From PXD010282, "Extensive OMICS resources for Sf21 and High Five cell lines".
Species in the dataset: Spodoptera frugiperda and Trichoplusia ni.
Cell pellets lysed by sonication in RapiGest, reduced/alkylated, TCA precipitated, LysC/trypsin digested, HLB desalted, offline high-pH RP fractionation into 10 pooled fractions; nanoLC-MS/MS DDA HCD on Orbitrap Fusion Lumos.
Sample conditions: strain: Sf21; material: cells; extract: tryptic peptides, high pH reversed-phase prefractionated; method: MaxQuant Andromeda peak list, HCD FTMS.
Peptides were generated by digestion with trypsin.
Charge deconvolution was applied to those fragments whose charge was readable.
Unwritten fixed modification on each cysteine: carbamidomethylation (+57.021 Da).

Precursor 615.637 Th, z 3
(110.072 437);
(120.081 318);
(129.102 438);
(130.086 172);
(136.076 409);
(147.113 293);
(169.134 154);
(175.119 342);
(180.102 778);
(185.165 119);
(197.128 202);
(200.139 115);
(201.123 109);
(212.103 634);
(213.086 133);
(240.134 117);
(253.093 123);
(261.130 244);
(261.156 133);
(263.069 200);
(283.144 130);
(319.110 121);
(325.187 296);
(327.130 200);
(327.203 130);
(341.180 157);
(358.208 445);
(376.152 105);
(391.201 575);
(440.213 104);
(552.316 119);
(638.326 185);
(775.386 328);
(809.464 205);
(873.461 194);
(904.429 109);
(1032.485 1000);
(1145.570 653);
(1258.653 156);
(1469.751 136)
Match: no reliable match
Observed mass: 1843.889 Da